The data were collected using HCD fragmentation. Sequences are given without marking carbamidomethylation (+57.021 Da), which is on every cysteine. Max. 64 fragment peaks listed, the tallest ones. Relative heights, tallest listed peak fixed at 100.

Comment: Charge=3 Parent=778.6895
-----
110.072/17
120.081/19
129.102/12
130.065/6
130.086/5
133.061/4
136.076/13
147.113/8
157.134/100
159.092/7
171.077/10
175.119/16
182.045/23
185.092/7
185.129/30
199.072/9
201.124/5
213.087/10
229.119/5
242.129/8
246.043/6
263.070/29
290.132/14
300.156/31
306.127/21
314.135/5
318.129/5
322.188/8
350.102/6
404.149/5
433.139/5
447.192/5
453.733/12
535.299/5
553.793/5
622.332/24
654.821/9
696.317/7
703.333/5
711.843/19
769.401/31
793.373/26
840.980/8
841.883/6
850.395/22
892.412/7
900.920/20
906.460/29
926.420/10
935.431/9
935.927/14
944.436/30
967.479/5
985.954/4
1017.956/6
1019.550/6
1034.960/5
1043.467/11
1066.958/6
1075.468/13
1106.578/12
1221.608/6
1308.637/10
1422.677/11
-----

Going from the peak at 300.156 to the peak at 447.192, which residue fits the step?
Taking the difference yields 147.036, in agreement with methionine (M) with oxidation, residue mass 147.035.

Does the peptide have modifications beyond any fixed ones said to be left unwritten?
Yes, it is modified: oxidation on M4.

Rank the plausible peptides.
AIDM[Oxidation]STNYNSDSLHFSNVFR
Conf.: almost certain, 99%
Next best: none

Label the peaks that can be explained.
157.134,a2
769.401,y6
300.156,b3
185.129,b2
944.436,y16 2+
263.070,internal DM[Oxidation]
906.460,y7
793.373,y13 2+
622.332,y5
850.395,y14 2+
900.920,y15 2+
711.843,y12 2+
120.081,immonium F
110.072,immonium H
175.119,y1
935.927,y16-NH3 2+
136.076,immonium Y
1075.468,y18 2+
1106.578,y9
453.733,y7 2+
1422.677,y12
1043.467,y18-CH4SO 2+
1308.637,y11
935.431,y16-H2O 2+
654.821,y11 2+
322.188,y2
892.412,y15-NH3 2+
350.102,internal DM[Oxidation]S
1019.550,y8
1066.958,y18-NH3 2+
1017.956,y17 2+
841.883,y14-NH3 2+
1221.608,y10
535.299,y4
553.793,y9 2+
229.119,internal ID
201.124,internal SL
447.192,b4
703.333,y12-NH3 2+
985.954,y17-CH4SO 2+

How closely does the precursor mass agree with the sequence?
Theoretical m/z 778.6867; mass error +3.6 ppm.